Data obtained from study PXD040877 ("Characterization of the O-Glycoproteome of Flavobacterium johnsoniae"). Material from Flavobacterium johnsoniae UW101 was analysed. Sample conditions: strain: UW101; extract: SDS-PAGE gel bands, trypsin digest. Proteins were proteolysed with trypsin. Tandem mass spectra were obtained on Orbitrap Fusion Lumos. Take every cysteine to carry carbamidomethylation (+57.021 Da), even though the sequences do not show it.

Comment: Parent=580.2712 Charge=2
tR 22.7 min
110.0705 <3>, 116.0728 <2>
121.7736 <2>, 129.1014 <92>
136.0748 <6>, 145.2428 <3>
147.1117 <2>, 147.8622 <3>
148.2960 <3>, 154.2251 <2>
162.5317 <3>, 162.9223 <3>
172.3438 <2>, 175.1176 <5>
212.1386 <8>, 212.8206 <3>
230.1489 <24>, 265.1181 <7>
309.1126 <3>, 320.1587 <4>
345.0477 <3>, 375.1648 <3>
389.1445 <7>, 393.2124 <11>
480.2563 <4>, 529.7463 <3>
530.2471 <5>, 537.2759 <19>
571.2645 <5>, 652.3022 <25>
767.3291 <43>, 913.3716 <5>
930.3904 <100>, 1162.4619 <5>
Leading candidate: TKYN(deam)DFNTR, probability 99%
PTMs: deamidation on N4
Calculated monoisotopic mass: 1158.5306 Da
Precursor mass error: -2.3 ppm
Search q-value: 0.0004
Source protein: TonB-dependent receptor (Fjoh_0091, A5FNU5)
Species: Flavobacterium johnsoniae
Observed mass: 1158.528 Da
Explained peaks: 175.1176 (y1 +R), 537.2759 (y4 +FNT), 652.3022 (y5 +D), 767.3291 (y6 +N(deam)), 930.3904 (y7 +Y), 529.7463 (y8(2+) +K), 230.1489 (b2 +TK), 393.2124 (b3 +Y), 375.1648 (y6-H2O(2+)), 913.3716 (y7-NH3), 212.1386 (b2-H2O), 571.2645 (prec-H2O(2+)), 136.0748 (imm(Y))